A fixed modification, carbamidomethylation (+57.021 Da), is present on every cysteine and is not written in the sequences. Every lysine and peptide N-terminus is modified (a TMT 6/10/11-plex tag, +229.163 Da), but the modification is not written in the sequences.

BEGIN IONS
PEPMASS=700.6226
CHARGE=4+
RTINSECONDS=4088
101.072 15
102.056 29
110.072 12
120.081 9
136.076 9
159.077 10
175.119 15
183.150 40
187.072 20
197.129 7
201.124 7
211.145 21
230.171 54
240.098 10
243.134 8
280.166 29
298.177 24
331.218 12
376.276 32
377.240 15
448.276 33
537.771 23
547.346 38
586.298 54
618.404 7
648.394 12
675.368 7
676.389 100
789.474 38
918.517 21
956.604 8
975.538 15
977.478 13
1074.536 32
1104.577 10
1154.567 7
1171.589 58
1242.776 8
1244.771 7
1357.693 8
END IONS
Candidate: FAVELEGEQPISVPPSTNHTVYR
Certainty: 99%
Other contenders: n/a
Mods: only the fixed ones
Elemental formula: C123[13C]4H196N31[15N]O39
Error: +6.1 ppm
Intensity explained: 90%
Backbone bonds with an ion: 13 of 22
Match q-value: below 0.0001
Protein match: Delta-1-pyrroline-5-carboxylate dehydrogenase, mitochondrial (Aldh4a1, Q8CHT0)
Residues: 175-197
Taxon: Mus musculus
Residues the ladder does not order: Q9-I11, S12-V13, S16-Y22
Peak annotations: 101.072 Imm-Q; 102.056 Imm-E; 110.072 Imm-H; 120.081 Imm-F; 136.076 Imm-Y; 159.077 EG-CO internal; 175.119 y1; 183.150 PI-CO internal; 187.072 EG internal; 197.129 VP internal; 201.124 IS internal; 211.145 PI internal; 230.171 intact tag; 243.134 EL internal; 280.166 PIS-H2O internal; 298.177 PIS internal; 377.240 b1; 448.276 b2; 537.771 y9^2; 547.346 b3; 586.298 y10^2; 648.394 a4; 676.389 b4; 789.474 b5; 918.517 b6; 975.538 b7; 977.478 y8; 1074.536 y9; 1104.577 b8; 1154.567 y10-NH3; 1171.589 y10; 1357.693 y12

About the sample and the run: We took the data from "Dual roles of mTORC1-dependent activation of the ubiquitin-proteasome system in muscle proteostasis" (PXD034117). Derived from Mus musculus. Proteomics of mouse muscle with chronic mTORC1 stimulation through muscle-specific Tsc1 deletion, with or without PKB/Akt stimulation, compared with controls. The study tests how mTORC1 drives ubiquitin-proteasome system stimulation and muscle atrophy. Conditions of this sample: material: skeletal muscle. Peptides were produced with trypsin as the protease. Spectrometer: Q Exactive HF.